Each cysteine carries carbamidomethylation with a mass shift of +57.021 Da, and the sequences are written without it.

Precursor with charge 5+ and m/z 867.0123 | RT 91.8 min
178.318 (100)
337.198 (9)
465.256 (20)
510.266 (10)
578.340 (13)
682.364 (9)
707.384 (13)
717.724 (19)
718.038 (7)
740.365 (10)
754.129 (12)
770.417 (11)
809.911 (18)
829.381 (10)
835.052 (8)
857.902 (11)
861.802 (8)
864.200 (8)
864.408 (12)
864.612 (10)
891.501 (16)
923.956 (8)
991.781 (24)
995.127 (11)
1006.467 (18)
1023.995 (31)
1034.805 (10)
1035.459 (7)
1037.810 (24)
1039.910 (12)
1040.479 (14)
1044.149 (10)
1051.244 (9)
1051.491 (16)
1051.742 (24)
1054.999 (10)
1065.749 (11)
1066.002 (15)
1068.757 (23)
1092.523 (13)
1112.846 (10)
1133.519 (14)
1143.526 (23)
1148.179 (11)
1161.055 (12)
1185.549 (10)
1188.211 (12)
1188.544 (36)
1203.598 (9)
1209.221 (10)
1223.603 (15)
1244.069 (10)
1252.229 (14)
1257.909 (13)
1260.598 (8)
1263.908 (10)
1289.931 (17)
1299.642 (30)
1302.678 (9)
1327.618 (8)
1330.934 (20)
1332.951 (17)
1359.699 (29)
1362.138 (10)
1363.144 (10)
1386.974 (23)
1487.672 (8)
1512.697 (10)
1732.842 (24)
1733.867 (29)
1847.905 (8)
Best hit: RYQLEAIDPQAGEPFNAEHHQAMAMQESHDLEPNSVIK
Assignment confidence: 0.90
Mods: none; Elemental formula: C186H284N54O62S2; Error: +1.8 ppm; Matched intensity: 38%; Bonds covered: 17 of 37; Order not shown by the fragments: D8-A11, E13-N16, A17-E18, Q21-A22, M23-M25, Q26-L31, E32-P33, N34-K38
Peaks accounted for: 337.198 -> c2+, 465.256 -> c3+, 578.340 -> c4+, 707.384 -> c5+, 740.365 -> z13++, 770.417 -> z7+, 829.381 -> z22+++, 891.501 -> c7+, 923.956 -> c16++, 991.781 -> z26+++, 1006.467 -> z18++, 1023.995 -> c18++, 1092.523 -> c19++, 1143.526 -> z20++, 1161.055 -> c20++, 1185.549 -> z32+++, 1188.211 -> c31+++, 1188.544 -> c31+++ isotope, 1209.221 -> z33+++, 1252.229 -> z34+++, 1257.909 -> b33+++, 1260.598 -> c22++, 1289.931 -> z35+++, 1302.678 -> c11+, 1359.699 -> c12+, 1386.974 -> z37+++

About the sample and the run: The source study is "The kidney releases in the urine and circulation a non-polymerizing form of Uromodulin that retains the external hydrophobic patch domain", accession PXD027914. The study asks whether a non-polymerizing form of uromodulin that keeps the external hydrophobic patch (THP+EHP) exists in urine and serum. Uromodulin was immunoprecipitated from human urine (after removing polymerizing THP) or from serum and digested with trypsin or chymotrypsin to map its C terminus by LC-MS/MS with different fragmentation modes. Immunoprecipitation with anti-THP+EHP antibody; urea denaturation, TCEP reduction, chloroacetamide alkylation, PNGase F deglycosylation, trypsin/LysC or chymotrypsin digestion, C18 cleanup; Orbitrap Fusion Lumos (CID or EThcD) or Exploris 480 with FAIMS. Recorded for this sample: organism: Homo sapiens; method: Orbitrap Fusion Lumos, trypsin digest, EThcD. Proteolytic enzyme: trypsin. Fragmentation was done with EThcD.